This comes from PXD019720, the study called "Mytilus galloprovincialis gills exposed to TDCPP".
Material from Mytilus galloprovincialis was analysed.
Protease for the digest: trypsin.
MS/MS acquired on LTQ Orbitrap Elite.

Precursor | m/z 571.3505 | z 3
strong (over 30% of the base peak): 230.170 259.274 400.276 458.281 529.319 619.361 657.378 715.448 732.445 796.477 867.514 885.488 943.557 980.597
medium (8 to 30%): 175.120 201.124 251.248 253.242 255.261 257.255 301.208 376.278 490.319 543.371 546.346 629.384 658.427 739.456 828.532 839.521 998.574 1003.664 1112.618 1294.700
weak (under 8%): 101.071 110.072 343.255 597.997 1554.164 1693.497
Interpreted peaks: 376.278 -> y1 +K[TMT6plex], 490.319 -> y2 +N, 619.361 -> y3 +E, 732.445 -> y4 +L, 343.255 -> b1 +[TMT6plex]-I, 458.281 -> b2 +D, 739.456 -> b5 +IPA, 796.477 -> b6 +G, 867.514 -> b7 +A, 980.597 -> b8 +L, 543.371 -> a3, 839.521 -> a7, 230.170 -> intact tag
Proposed peptide: [TMT6plex]-IDIPAGALLENK[TMT6plex]
Probability: 99%
Intensity explained: 45% | Bond coverage: 9 of 11 | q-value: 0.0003 | From protein: UTP--glucose-1-phosphate uridylyltransferase (MGAL_10B071031, A0A8B6ET33) | Location: 496-507 | Order not shown by the fragments: I3-A5
Probable co-eluting peptide: [TMT6plex]-AVEQIDIGGVTLLR, charge 3, m/z 571.67; its peaks: 175.120 -> y1, 400.276 -> b2, 529.319 -> b3, 657.378 -> b4, 658.427 -> y6, 715.448 -> y7, 828.532 -> y8, 885.488 -> b6, 943.557 -> y9, 998.574 -> b7, 1112.618 -> b9